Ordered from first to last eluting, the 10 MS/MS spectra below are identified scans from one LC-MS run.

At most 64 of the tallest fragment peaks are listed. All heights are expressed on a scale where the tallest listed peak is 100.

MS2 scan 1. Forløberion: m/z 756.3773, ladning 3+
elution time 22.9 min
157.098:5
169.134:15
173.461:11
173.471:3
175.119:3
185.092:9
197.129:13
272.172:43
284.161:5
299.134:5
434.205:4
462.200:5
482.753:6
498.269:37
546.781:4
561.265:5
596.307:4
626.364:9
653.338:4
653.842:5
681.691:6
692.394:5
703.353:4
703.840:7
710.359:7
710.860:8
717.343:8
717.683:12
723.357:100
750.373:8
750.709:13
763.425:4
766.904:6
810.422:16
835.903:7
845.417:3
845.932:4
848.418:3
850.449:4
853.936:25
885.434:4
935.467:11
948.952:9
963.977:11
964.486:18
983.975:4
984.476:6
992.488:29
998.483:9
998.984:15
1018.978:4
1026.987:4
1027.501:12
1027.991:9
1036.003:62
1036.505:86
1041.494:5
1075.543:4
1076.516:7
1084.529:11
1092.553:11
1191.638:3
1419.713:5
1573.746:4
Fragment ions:
175.119 y1 +R
272.172 y2 +P
498.269 y4 +PE
626.364 y5 +K
763.425 y6 +H
850.449 y7 +S
482.753 y8++ +N
1092.553 y9 +Q
546.781 y9++
653.338 y11++ +NV
1419.713 y12 +N
710.359 y12++
766.904 y13++ +I
810.422 y14++ +S
853.936 y15++ +S
935.467 y16++ +Y
963.977 y17++ +G
992.488 y18++ +G
1036.003 y19++ +S
1084.529 y20++ +P
723.357 y20+++
197.129 b2 +VP
284.161 b3 +S
561.265 b6 +GGY
848.418 b9 +SSI
885.434 b17++
998.483 b19++ +PE
845.417 y15-NH3++
983.975 y18-NH3++
169.134 a2
750.373 precursor-H2O+++
750.709 precursor-NH3+++
157.098 int(PS-CO)
185.092 int(PS)
299.134 int(PSGG)
462.200 int(PSGGY)
653.842 y11++ M+1
710.860 y12++ M+1
845.932 y15-NH3++ M+1
964.486 y17++ M+1
984.476 y18-NH3++ M+1
998.984 b19++ M+1
1036.505 y19++ M+1
Assignment: VPSGGYSSINNVQNSHKPEPR [0.99]
Mods: none; Calculated monoisotopic mass: 2266.1091 Da; Error: +0.4 ppm; Share of listed intensity explained: 83%; Precursor neutral mass: 2266.110 Da; Order not fixed by the main ion series: N11-V12, P18-E19

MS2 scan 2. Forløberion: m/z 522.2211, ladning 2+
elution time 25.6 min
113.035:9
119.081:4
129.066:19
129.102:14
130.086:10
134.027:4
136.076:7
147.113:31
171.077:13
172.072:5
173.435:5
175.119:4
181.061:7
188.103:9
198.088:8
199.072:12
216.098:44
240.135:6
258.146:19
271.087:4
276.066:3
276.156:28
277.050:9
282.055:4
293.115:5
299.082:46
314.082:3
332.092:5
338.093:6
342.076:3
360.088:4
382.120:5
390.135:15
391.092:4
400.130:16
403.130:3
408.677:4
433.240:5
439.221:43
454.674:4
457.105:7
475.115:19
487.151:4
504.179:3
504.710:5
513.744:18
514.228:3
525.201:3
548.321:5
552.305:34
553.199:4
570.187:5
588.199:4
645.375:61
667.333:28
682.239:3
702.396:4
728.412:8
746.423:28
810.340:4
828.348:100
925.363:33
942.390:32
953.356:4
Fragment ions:
147.113 y1 +K
276.156 y2 +E
439.221 y3 +Y
552.305 y4 +L
667.333 y5 +D
828.348 y6 +C[+58.0055]
942.390 y7 +N
216.098 b2 +TN
129.102 y1-H2O
130.086 y1-NH3
258.146 y2-H2O
810.340 y6-H2O
925.363 y7-NH3
198.088 b2-H2O
199.072 b2-NH3
360.088 b3-NH3
475.115 b4-NH3
588.199 b5-NH3
188.103 a2
276.066 int(NC[+58.0055])
277.050 int(C[+58.0055]D)
293.115 int(YE)
390.135 int(C[+58.0055]DL)
391.092 int(NC[+58.0055]D)
504.179 int(NC[+58.0055]DL)
553.199 int(C[+58.0055]DLY)
136.076 immonium Y
Assignment: TNC[+58.0055]DLYEK [0.90]
Precursor neutral mass: 1042.428 Da

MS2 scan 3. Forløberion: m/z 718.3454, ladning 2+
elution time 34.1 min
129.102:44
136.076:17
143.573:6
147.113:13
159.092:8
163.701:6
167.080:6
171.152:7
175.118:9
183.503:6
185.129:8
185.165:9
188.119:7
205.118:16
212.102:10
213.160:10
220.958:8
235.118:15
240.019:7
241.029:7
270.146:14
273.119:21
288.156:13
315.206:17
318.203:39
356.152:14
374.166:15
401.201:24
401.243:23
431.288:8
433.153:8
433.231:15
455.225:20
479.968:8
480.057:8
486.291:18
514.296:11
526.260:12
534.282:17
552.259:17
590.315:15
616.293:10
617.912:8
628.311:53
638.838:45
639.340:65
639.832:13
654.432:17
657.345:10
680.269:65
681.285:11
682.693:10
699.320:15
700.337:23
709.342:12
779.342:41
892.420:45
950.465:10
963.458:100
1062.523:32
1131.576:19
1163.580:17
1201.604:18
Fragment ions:
147.113 y1 +K
680.269 y7
779.342 y8 +V
892.420 y9 +L
963.458 y10 +A
1062.523 y11 +V
1163.580 y12 +T
273.119 b3 +SGQ
374.166 b4 +T
129.102 y1-H2O
356.152 b4-H2O
455.225 b5-H2O
526.260 b6-H2O
639.340 b7-H2O
709.342 precursor-H2O++
185.129 int(AL)
185.165 int(LV-CO)
213.160 int(LV)
Assignment: SGQTVALVGNSGC[+58.0055]GK [0.90]
Precursor neutral mass: 1434.676 Da

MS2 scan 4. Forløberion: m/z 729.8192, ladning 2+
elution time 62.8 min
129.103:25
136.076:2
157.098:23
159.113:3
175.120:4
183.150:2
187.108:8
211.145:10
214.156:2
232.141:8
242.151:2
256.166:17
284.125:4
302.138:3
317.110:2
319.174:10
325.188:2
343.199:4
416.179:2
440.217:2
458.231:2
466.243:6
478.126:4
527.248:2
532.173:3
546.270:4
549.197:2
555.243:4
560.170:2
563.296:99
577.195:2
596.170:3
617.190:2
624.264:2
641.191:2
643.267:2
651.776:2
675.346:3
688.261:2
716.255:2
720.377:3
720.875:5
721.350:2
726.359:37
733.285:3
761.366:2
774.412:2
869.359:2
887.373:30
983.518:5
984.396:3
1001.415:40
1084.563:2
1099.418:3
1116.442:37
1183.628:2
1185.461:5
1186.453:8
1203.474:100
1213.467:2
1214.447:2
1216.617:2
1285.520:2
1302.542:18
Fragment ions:
175.120 y1 +R
232.141 y2 +G
319.174 y3 +S
466.243 y4 +F
563.296 y5 +P
726.359 y6 +Y
887.373 y7 +C[+58.0055]
1001.415 y8 +N
1116.442 y9 +D
1203.474 y10 +S
1302.542 y11 +V
651.776 y11++
157.098 b2 +GV
256.166 b3 +V
343.199 b4 +S
458.231 b5 +D
733.285 b7 +NC[+58.0055]
546.270 y5-NH3
869.359 y7-H2O
984.396 y8-NH3
1099.418 y9-NH3
1185.461 y10-H2O
1186.453 y10-NH3
1285.520 y11-NH3
643.267 y11-NH3++
325.188 b4-H2O
440.217 b5-H2O
555.243 b6-NH3
716.255 b7-NH3
129.103 a2
159.113 int(VS-CO)
187.108 int(VS)
284.125 int(VSD-H2O)
302.138 int(VSD)
317.110 int(SDN)
416.179 int(VSDN)
478.126 int(SDNC[+58.0055])
136.076 immonium Y
Assignment: GVVSDNC[+58.0055]YPFSGR [0.90]
Precursor neutral mass: 1457.624 Da

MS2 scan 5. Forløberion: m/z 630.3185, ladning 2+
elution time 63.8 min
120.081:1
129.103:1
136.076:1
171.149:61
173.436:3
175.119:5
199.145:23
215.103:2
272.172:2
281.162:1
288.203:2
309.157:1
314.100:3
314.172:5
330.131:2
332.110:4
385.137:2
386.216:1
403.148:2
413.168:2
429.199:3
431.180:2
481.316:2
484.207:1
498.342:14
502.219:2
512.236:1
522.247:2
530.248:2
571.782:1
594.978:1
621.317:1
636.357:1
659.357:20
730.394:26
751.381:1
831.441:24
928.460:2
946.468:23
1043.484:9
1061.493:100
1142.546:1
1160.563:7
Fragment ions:
175.119 y1 +R
288.203 y2 +L
498.342 y4 +PL
659.357 y5 +C[+58.0055]
730.394 y6 +A
831.441 y7 +T
946.468 y8 +D
1061.493 y9 +D
1160.563 y10 +V
199.145 b2 +VV
314.172 b3 +D
429.199 b4 +D
530.248 b5 +T
481.316 y4-NH3
928.460 y8-H2O
1043.484 y9-H2O
522.247 y9-H2O++
1142.546 y10-H2O
571.782 y10-H2O++
512.236 b5-H2O
171.149 a2
621.317 precursor-H2O++
215.103 int(VD)
314.100 int(DDT-H2O)
330.131 int(VDD)
332.110 int(DDT)
403.148 int(DDTA)
431.180 int(VDDT)
Assignment: VVDDTAC[+58.0055]PLLR [0.90]
Precursor neutral mass: 1258.622 Da

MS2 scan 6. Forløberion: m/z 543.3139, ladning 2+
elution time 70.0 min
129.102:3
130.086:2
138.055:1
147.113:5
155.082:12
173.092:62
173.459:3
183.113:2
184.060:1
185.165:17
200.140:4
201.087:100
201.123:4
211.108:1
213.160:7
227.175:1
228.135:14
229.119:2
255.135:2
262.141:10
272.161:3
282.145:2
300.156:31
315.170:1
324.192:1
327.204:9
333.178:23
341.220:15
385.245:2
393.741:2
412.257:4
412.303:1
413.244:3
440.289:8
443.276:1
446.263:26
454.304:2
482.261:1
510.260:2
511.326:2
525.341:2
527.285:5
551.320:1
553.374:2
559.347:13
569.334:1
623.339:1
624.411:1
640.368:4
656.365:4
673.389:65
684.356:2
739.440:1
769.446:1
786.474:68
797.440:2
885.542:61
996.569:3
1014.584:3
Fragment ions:
147.113 y1 +K
262.141 y2 +D
333.178 y3 +A
446.263 y4 +L
559.347 y5 +I
673.389 y6 +N
786.474 y7 +I
393.741 y7++
885.542 y8 +V
443.276 y8++
1014.584 y9 +E
201.087 b2 +AE
300.156 b3 +V
413.244 b4 +I
527.285 b5 +N
640.368 b6 +I
129.102 y1-H2O
130.086 y1-NH3
315.170 y3-H2O
656.365 y6-NH3
769.446 y7-NH3
996.569 y9-H2O
282.145 b3-H2O
510.260 b5-NH3
623.339 b6-NH3
173.092 a2
272.161 a3
385.245 a4
185.165 int(VI-CO)
200.140 int(IN-CO)
201.123 int(EV-CO)
211.108 int(EV-H2O)
213.160 int(VI)
227.175 int(IL)
228.135 int(IN)
229.119 int(EV)
327.204 int(VIN)
341.220 int(INI)
412.257 int(NILA)
440.289 int(VINI)
454.304 int(INIL)
Assignment: AEVINILADK [0.99]
Mods: none; Calculated monoisotopic mass: 1084.6128 Da; Error: +0.4 ppm; Share of listed intensity explained: 94%; Precursor neutral mass: 1084.613 Da; Order not fixed by the main ion series: none

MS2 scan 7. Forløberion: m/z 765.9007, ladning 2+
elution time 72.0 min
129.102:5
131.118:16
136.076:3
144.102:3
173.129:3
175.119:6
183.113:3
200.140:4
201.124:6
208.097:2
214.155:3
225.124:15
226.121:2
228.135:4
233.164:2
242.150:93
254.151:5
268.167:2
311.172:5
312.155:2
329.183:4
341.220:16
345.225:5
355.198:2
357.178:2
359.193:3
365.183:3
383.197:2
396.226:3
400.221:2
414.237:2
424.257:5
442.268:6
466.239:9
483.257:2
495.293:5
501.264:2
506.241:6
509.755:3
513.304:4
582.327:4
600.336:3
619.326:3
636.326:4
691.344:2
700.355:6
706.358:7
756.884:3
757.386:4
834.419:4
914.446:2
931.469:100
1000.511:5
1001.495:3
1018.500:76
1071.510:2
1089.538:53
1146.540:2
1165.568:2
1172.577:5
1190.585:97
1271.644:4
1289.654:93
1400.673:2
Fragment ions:
175.119 y1 +R
345.225 y3 +GL
506.241 y4 +C[+58.0055]
619.326 y5 +L
706.358 y6 +S
834.419 y7 +Q
931.469 y8 +P
466.239 y8++
1018.500 y9 +S
509.755 y9++
1089.538 y10 +A
1190.585 y11 +T
1289.654 y12 +V
242.150 b2 +LQ
341.220 b3 +V
442.268 b4 +T
513.304 b5 +A
600.336 b6 +S
914.446 y8-NH3
1172.577 y11-H2O
1271.644 y12-H2O
636.326 y12-H2O++
700.355 y13-H2O++
225.124 b2-NH3
424.257 b4-H2O
495.293 b5-H2O
582.327 b6-H2O
214.155 a2
757.386 precursor-NH3++
173.129 int(VT-CO)
183.113 int(VT-H2O)
200.140 int(QV-CO)
201.124 int(VT)
226.121 int(PQ)
228.135 int(QV)
311.172 int(QVT-H2O)
329.183 int(QVT)
357.178 int(TASP)
359.193 int(VTAS)
400.221 int(QVTA)
Assignment: LQVTASPQSLC[+58.0055]GLR [0.90]
Precursor neutral mass: 1529.787 Da

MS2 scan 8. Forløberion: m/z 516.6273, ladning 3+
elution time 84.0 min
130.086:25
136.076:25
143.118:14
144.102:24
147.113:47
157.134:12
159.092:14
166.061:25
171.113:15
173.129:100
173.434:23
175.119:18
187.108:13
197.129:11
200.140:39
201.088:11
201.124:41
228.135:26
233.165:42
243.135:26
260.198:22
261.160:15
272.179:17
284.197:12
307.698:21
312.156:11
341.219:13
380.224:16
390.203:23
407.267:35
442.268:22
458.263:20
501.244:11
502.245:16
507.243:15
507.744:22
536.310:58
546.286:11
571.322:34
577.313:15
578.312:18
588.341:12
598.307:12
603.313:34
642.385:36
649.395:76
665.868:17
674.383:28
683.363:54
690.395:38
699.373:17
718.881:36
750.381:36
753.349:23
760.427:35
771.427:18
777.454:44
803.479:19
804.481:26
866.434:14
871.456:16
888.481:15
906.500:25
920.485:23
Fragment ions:
147.113 y1 +K
260.198 y2 +I
407.267 y3 +F
536.310 y4 +E
649.395 y5 +L
777.454 y6 +Q
906.500 y7 +E
674.383 y11++
201.124 b2 +TV
458.263 b4 +KE
642.385 b6 +LA
771.427 b7 +E
130.086 y1-NH3
760.427 y6-NH3
380.224 y6-H2O++
888.481 y7-H2O
665.868 y11-NH3++
173.129 a2
201.088 int(AE)
233.165 int(FI-CO)
243.135 int(EL)
261.160 int(FI)
390.203 int(LEF)
442.268 int(KELA)
Assignment: TVKELAEQLEFIK [0.99]
Mods: none; Calculated monoisotopic mass: 1546.8607 Da; Error: -0.4 ppm; Share of listed intensity explained: 49%; Precursor neutral mass: 1546.860 Da; Order not fixed by the main ion series: T1-V2, K3-E4, L5-A6

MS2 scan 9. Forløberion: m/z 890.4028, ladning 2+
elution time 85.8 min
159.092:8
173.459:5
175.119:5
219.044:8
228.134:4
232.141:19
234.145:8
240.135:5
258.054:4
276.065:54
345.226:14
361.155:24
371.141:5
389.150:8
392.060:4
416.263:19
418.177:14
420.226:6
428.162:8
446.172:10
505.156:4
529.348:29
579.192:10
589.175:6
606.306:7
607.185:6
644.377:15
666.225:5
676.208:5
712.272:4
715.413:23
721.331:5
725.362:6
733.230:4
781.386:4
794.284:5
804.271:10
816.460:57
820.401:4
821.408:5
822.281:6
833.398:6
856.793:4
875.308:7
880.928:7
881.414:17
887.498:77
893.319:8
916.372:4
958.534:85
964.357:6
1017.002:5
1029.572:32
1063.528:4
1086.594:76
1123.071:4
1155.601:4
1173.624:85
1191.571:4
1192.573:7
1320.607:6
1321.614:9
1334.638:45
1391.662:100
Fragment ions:
175.119 y1 +R
232.141 y2 +G
345.226 y3 +L
416.263 y4 +A
529.348 y5 +L
644.377 y6 +D
715.413 y7 +A
816.460 y8 +T
887.498 y9 +A
958.534 y10 +A
1029.572 y11 +A
1086.594 y12 +G
1173.624 y13 +S
1334.638 y14 +C[+58.0055]
1391.662 y15 +G
781.386 y17++ +GL
219.044 b2 +C[+58.0055]G
276.065 b3 +G
389.150 b4 +L
446.172 b5 +G
607.185 b6 +C[+58.0055]
822.281 b9 +SGA
893.319 b10 +A
964.357 b11 +A
258.054 b3-H2O
371.141 b4-H2O
428.162 b5-H2O
589.175 b6-H2O
676.208 b7-H2O
733.230 b8-H2O
804.271 b9-H2O
875.308 b10-H2O
361.155 a4
418.177 a5
579.192 a6
794.284 a9
228.134 int(GGL)
Assignment: C[+58.0055]GGLGC[+58.0055]SGAAATADLALGR [0.90]
Precursor neutral mass: 1778.791 Da

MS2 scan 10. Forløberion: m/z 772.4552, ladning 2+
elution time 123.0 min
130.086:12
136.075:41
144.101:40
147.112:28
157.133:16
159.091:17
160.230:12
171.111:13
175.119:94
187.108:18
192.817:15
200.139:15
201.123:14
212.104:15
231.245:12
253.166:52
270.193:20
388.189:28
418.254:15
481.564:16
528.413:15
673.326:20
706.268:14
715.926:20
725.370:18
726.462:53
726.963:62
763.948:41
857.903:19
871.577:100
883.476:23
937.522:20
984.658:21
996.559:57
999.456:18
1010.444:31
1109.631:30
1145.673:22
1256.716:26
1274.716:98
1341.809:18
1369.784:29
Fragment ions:
175.119 y1 +R
871.577 y7
984.658 y8 +L
1145.673 y9 +C[+58.0055]
1274.716 y10 +E
715.926 y11++ +R
270.193 b2 +LR
673.326 b5 +EC[+58.0055]L
883.476 b7 +PL
996.559 b8 +I
1109.631 b9 +I
1256.716 b10 +F
1369.784 b11 +L
418.254 y3-NH3
253.166 b2-NH3
1341.809 a11
763.948 precursor-NH3++
Assignment: LREC[+58.0055]LPLIIFLR [0.90]
Precursor neutral mass: 1542.896 Da

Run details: Species of origin: Mus musculus. EVs from digested placenta isolated by size exclusion chromatography; proteins stacked in SDS-PAGE gel band, reduced, alkylated, trypsin digested; nanoLC EASY-Spray C18, 3 h gradient, Orbitrap Fusion, HCD. Recorded for this sample: material: placental extracellular vesicles; time: embryonic day 10.5; extract: size exclusion chromatography EVs, gel band. The peptides come from proteins digested with trypsin. MS/MS acquired on Orbitrap Fusion.